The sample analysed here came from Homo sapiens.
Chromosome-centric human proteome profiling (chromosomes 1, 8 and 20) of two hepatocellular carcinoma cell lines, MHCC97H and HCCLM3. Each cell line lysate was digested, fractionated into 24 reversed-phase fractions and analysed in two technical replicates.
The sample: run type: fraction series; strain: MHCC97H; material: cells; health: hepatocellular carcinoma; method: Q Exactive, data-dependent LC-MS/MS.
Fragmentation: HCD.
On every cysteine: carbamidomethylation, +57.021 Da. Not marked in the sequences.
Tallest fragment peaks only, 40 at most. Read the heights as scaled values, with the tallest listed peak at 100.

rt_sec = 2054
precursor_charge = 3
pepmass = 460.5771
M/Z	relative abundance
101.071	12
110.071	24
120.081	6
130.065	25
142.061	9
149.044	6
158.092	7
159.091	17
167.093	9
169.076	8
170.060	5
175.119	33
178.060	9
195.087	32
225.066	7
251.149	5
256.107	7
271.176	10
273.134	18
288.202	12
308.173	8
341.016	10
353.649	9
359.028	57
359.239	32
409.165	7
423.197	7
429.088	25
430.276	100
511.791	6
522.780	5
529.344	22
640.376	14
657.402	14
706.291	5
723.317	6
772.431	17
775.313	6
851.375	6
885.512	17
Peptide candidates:
1) NWGHLDQVAALR - 0.99
PTMs: none
Monoisotopic mass: 1378.7106 Da
Error: -0.8 ppm
From protein: Liver carboxylesterase 1 (CES1, P23141)
Precursor neutral mass: 1378.709 Da
Matched peaks: 430.276 y4+; 175.119 y1+; 359.239 y3+; 195.087 int GH; 110.071 imm H; 529.344 y5+; 273.134 a2+; 885.512 y8+; 772.431 y7+; 159.091 imm W; 657.402 y6+; 640.376 y6-NH3+; 288.202 y2+; 101.071 imm Q; 271.176 y2-NH3+; 167.093 int GH-CO; 353.649 b6-NH3++; 308.173 int GHL; 423.197 int GHLD; 158.092 y1-NH3+; 723.317 b6+; 851.375 b7+; 511.791 y9++; 706.291 b6-NH3+; 251.149 int HL